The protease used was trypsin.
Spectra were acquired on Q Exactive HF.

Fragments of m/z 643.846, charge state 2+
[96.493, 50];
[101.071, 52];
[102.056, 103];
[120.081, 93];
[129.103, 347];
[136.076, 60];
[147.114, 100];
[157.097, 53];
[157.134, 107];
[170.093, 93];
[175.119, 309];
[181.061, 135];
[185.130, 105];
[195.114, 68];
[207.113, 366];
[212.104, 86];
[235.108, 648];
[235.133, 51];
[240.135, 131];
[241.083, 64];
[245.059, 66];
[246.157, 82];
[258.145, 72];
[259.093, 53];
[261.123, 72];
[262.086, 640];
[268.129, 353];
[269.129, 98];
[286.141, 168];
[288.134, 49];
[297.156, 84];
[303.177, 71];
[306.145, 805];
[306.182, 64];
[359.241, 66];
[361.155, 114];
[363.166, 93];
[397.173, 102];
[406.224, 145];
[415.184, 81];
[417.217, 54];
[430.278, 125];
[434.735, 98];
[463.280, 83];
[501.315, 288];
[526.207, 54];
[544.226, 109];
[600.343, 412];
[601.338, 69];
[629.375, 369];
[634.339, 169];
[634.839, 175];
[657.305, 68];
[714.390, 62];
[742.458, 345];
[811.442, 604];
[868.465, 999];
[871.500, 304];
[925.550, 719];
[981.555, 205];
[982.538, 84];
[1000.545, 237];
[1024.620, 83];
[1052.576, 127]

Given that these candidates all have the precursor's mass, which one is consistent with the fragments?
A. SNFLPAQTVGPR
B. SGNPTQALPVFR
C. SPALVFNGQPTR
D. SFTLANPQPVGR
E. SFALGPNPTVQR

Answer: E, SFALGPNPTVQR. Matches (b and y ions) = 1 for A, 1 for B, 1 for C, 3 for D and 12 for E.

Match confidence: secure, 99%
Peaks accounted for: 175.119 y1+, 303.177 y2+, 600.343 y5+, 714.390 y6+, 811.442 y7+, 406.224 y7++, 868.465 y8+, 434.735 y8++, 981.555 y9+, 1052.576 y10+, 235.108 b2+, 306.145 b3+, 288.134 b3-H2O+, 207.113 a2+, 634.839 parent-H2O++, 157.134 int AL-CO, 185.130 int AL, 212.104 int PN, 101.071 immonium Q, 120.081 immonium F